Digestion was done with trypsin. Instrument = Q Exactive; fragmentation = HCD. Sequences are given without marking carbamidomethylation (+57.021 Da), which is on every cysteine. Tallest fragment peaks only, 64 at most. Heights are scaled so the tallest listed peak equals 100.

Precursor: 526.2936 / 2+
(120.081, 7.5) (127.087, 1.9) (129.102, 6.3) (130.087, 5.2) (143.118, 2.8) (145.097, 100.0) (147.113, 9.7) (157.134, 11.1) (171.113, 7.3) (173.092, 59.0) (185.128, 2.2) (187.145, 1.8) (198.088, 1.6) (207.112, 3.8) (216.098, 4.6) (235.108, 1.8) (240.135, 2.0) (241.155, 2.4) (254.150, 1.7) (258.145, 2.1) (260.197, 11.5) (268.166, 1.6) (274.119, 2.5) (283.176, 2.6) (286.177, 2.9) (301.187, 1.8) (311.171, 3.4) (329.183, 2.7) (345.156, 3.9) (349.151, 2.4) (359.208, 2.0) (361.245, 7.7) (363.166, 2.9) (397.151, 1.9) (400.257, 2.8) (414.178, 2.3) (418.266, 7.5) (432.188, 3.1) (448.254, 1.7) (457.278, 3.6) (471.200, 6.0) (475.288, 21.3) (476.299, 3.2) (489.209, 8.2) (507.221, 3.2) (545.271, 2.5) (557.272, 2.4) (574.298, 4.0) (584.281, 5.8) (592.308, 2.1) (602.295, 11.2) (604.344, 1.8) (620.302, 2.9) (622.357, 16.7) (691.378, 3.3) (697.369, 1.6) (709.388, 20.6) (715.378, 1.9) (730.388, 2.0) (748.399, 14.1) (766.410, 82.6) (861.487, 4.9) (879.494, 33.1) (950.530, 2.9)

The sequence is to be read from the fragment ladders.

Precursor (2+) at m/z 526.2936: neutral mass 1050.573 Da.

y series | from C-terminus | start H2O + H+ (19.018):
y1 147.113: +128.095 = K
y2 260.197: +113.084 = L/I
y3 361.245: +101.048 = T
y4 418.266: +57.021 = G
y5 475.288: +57.022 = G
y6 622.357: +147.069 = F
y7 709.388: +87.031 = S
y8 766.410: +57.022 = G
y9 879.494: +113.084 = L/I
y10 950.530: +71.036 = A
Step from the final y ion to the whole peptide (MH+): 101.05 = T

b-ion series, N-terminus onward, starting at 1.007 (a proton):
b2 173.092: +172.085 = possibly A + T (order not shown)
b3 286.177: +113.085 = L/I

The matching sequence is TAIGSFGGTLK, which has a calculated mass of 1050.571 Da. Note that the steps do not separate L from I.

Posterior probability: 99%
Explained peaks:
- 120.081: imm(F)
- 129.102: y1-H2O
- 130.087: y1-NH3
- 143.118: int IG-CO
- 145.097: a2
- 147.113: y1
- 157.134: int AI-CO
- 171.113: int IG
- 173.092: b2
- 185.128: int AI
- 198.088: int GGT-H2O
- 207.112: int SF-CO
- 216.098: int GGT
- 235.108: int SF
- 240.135: int IGS-H2O
- 258.145: int IGS
- 260.197: y2
- 268.166: b3-H2O
- 286.177: b3
- 329.183: int AIGS
- 349.151: int GSFG
- 361.245: y3
- 363.166: int FGGT
- 400.257: y4-H2O
- 418.266: y4
- 457.278: y5-H2O
- 475.288: y5
- 604.344: y6-H2O
- 622.357: y6
- 691.378: y7-H2O
- 709.388: y7
- 748.399: y8-H2O
- 766.410: y8
- 861.487: y9-H2O
- 879.494: y9
- 950.530: y10